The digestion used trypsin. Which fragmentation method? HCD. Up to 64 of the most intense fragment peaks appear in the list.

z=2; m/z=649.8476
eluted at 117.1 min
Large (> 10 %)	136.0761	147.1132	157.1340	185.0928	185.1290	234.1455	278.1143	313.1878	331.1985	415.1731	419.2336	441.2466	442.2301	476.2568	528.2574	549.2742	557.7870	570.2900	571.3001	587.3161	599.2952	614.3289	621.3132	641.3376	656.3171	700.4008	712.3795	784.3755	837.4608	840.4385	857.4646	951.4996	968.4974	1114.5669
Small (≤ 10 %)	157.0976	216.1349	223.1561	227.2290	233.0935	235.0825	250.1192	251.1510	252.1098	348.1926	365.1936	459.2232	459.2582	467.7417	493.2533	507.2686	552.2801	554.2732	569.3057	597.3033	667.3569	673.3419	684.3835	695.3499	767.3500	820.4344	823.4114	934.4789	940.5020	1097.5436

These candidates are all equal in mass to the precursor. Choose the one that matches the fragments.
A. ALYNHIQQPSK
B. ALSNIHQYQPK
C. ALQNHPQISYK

Answer: A (ALYNHIQQPSK). b and y ion matches: 19 for A, 6 for B and 6 for C.

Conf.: 0.99
Marked peaks: 136.0761: imm Y, 147.1132: y1, 157.0976: internal-PS-CO, 157.1340: a2, 185.0928: internal-PS, 185.1290: b2, 216.1349: y2-H2O, 223.1561: internal-HI-CO, 234.1455: y2, 250.1192: internal-YN-CO, 251.1510: internal-HI, 252.1098: internal-NH, 278.1143: internal-YN, 313.1878: y3-H2O, 331.1985: y3, 348.1926: b3, 365.1936: internal-NHI, 415.1731: internal-YNH, 419.2336: y7^2+, 441.2466: y4-H2O, 442.2301: y4-NH3, 459.2582: y4, 467.7417: y8-NH3^2+, 476.2568: y8^2+, 493.2533: internal-NHIQ, 507.2686: internal-HIQQ, 528.2574: internal-LYNH, 549.2742: y9-NH3^2+, 557.7870: y9^2+, 569.3057: y5-H2O, 570.2900: y5-NH3, 571.3001: a5, 587.3161: y5, 599.2952: b5, 614.3289: y10^2+, 641.3376: prec-NH3^2+, 684.3835: a6, 695.3499: b6-NH3, 700.4008: y6, 712.3795: b6, 820.4344: y7-NH3, 823.4114: b7-NH3, 837.4608: y7, 840.4385: b7, 934.4789: y8-NH3, 940.5020: a8, 951.4996: y8, 968.4974: b8, 1097.5436: y9-NH3, 1114.5669: y9